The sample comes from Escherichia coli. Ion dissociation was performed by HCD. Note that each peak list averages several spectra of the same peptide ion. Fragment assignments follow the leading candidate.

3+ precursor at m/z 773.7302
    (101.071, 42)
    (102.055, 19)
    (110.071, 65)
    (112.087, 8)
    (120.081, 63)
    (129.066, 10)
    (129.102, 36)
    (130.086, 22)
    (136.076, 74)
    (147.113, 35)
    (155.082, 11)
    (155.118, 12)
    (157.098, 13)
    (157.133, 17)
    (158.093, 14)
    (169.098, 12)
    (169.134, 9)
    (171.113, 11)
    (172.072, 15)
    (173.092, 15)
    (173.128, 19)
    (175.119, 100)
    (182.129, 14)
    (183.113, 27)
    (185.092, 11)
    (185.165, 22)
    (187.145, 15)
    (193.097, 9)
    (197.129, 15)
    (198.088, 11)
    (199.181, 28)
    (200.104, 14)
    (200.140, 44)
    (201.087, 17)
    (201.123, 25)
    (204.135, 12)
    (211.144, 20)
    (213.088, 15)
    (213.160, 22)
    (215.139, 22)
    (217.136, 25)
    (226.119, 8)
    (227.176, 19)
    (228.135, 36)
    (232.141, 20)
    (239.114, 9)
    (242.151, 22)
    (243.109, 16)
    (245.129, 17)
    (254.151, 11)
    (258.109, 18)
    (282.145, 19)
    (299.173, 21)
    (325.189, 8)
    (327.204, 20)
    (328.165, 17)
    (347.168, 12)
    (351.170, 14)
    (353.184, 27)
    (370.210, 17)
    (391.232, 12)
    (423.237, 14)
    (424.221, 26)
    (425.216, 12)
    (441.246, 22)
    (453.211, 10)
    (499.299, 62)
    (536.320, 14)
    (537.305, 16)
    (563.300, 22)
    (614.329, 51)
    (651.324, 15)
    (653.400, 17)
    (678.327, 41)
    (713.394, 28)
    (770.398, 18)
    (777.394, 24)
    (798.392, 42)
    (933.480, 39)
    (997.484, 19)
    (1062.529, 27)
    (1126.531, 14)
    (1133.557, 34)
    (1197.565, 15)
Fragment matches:
175.119 y1
563.300 y5
678.327 y6
777.394 y7
997.484 y9
1126.531 y10
1197.565 y11
228.135 b2
299.173 b3
370.210 b4
441.246 b5
653.400 b7
158.093 y1-NH3
245.129 y4-NH3(2+)
499.299 y5-CH4SO
614.329 y6-CH4SO
713.394 y7-CH4SO
933.480 y9-CH4SO
1062.529 y10-CH4SO
1133.557 y11-CH4SO
353.184 b4-NH3
423.237 b5-H2O
424.221 b5-NH3
536.320 b6-H2O
537.305 b6-NH3
101.071 a1
200.140 a2
242.151 internal VAA
243.109 internal AGN
258.109 internal AEG
327.204 internal AAAL
102.055 imm. E
112.087 imm. R-NH3
136.076 imm. Y
425.216 b5-NH3 M+1
Best hit: QVAAALVQAGNVAEGYVN(deam)GM(ox)LAR
Estimated confidence: 99%
PTMs: deamidation on N18 and oxidation on M20
Formula: C99H163N29O33S
From protein: Multiphosphoryl transfer protein (fruB, P69811)
Residues: 24-46
Order not fixed by the main ion series: Q1-V2, L6-V7, Q8-V12, G15-Y16, G19-A22